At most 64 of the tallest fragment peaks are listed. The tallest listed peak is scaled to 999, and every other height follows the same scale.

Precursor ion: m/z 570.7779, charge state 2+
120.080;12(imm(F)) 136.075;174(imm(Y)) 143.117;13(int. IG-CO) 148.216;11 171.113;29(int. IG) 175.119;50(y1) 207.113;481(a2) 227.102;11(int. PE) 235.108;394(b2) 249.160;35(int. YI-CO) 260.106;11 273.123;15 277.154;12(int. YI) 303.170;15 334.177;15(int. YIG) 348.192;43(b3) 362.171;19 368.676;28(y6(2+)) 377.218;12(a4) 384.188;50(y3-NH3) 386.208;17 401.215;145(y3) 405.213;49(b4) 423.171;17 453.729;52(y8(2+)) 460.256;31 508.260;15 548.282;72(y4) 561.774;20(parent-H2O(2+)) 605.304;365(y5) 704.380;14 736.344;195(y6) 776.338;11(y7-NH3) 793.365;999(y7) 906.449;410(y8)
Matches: {"AYIGMGFPER": "99%"}
Mods: none; Chemical formula: C52H77N13O14S; Error: -1.9 ppm; Intensity explained: 96%; Bond coverage: 7 of 9; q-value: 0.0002; Measured neutral mass: 1139.541 Da; Residues the ladder does not order: A1-Y2, P8-E9

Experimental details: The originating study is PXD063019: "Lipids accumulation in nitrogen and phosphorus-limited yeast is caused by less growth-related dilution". Species listed for the study: Yarrowia lipolytica and Rhodotorula toruloides. Recorded for this sample: strain: IFO0880; material: cells; method: label-free data-dependent acquisition, Orbitrap Fusion Lumos. The sample was digested using trypsin. Precursors were fragmented using HCD.